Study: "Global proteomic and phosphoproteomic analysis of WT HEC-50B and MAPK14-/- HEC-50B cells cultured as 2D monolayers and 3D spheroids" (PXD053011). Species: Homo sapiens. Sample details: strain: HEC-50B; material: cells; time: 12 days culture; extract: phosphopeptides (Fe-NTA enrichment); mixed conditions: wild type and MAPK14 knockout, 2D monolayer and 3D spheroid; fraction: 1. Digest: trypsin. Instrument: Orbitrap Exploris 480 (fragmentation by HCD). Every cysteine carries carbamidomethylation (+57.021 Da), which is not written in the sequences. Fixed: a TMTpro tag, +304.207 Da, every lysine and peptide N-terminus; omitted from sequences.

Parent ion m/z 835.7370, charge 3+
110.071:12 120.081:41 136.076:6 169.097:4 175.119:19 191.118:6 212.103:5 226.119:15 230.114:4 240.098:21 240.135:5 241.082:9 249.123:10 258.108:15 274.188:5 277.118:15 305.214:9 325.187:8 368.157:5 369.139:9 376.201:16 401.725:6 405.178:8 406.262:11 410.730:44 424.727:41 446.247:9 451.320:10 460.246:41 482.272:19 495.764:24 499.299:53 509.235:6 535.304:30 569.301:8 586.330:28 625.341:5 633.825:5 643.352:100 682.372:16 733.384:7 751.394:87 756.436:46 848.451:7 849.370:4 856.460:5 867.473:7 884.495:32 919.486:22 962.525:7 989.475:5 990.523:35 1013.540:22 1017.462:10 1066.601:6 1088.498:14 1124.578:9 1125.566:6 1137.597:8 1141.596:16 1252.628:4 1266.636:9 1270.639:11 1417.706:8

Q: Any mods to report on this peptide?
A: Yes. To report: phosphorylation on S4.

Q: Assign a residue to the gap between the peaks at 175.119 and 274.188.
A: The gap amounts to 99.069; the matching residue is valine (V) at residue mass 99.068.

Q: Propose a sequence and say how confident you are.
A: TEFS[Phospho]PAAFEQEQLGSPQVR
Confidence: secure

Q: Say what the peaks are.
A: y6 (643.352); b4-H3PO4 (751.394); y4 (499.299); y7 (756.436); F immonium (120.081); b7-H3PO4 (990.523); y8 (884.495); b2 (535.304); y5 (586.330); y9 (1013.540); b6-H3PO4 (919.486); EQ-H2O internal (240.098); y1 (175.119); y4-NH3 (482.272); y10 (1141.596); b3 (682.372); PQ internal (226.119); EF internal (277.118); EQ internal (258.108); b7 (1088.498); y11 (1270.639); b1 (406.262); b6 (1017.462); EF-CO internal (249.123); y10-NH3 (1124.578); whole tag (305.214); b9-H3PO4 (1266.636); b8-H3PO4 (1137.597); FEQ internal (405.178); y12 (1417.706); PQV internal (325.187); y5-NH3 (569.301); y8-NH3 (867.473); b5-H3PO4 (848.451); PAA internal (240.135); y6-H2O (625.341); y2 (274.188); PA internal (169.097); b4 (849.370); EQ-CO internal (230.114); y11-H2O (1252.628)

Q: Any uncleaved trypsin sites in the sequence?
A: There are none.